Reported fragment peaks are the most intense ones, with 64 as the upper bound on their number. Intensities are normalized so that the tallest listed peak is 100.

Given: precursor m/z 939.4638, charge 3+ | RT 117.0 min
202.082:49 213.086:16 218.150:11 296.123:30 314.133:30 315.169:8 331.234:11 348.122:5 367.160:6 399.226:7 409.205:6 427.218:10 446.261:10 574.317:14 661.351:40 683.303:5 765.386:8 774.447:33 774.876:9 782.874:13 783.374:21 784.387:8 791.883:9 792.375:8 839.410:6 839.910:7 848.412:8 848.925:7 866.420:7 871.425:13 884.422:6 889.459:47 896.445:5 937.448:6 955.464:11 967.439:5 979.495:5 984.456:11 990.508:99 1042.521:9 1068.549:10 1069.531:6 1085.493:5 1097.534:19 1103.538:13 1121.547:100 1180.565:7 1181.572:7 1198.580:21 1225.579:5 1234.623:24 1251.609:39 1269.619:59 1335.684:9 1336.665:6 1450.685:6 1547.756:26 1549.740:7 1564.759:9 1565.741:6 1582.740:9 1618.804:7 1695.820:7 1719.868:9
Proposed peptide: SNLGNDVFHITAPDTIMTDLSQDLAK
ID confidence: confident
Other contenders: none
Formula: C121H194N32O43S
Theoretical neutral mass: 2815.3698 Da
Share of listed intensity explained: 87%
From protein: NAD-dependent epimerase/dehydratase (BATR1942_02400, A0ABN3Z690)
Protein positions: 238-263
Protein's organism: Bacillus atrophaeus
Assignments: 202.082 is b_2; 213.086 is internal-PD; 218.150 is y_2; 296.123 is internal-PDT-H2O; 314.133 is internal-PDT; 315.169 is b_3; 331.234 is y_3; 348.122 is internal-MTD; 427.218 is internal-PDTI; 446.261 is y_4; 574.317 is y_5; 661.351 is y_6; 683.303 is b_7-NH3; 765.386 is y_14-H2O^2; 774.447 is y_7; 782.874 is b_15-H2O^2; 783.374 is b_15-NH3^2; 791.883 is b_15^2; 839.410 is b_16-H2O^2; 839.910 is b_16-NH3^2; 848.412 is b_16^2; 889.459 is y_8; 955.464 is b_18-H2O^2; 967.439 is b_9-NH3; 984.456 is b_9; 990.508 is y_9; 1069.531 is b_20-H2O^2; 1097.534 is b_10; 1103.538 is y_10-H2O; 1121.547 is y_10; 1180.565 is b_11-H2O; 1181.572 is b_11-NH3; 1198.580 is b_11; 1234.623 is y_11; 1251.609 is y_23^2; 1269.619 is b_12; 1335.684 is y_12; 1450.685 is y_13; 1547.756 is y_14; 1564.759 is b_15-H2O; 1565.741 is b_15-NH3; 1582.740 is b_15; 1618.804 is y_15; 1695.820 is b_16; 1719.868 is y_16

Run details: Origin (species): Bacillus atrophaeus ATCC 9372. Sample details: strain: ATCC 9372; material: spores; extract: SDS-PAGE single band, trypsin digest. Cleaved with trypsin. Instrument used: Q Exactive HF.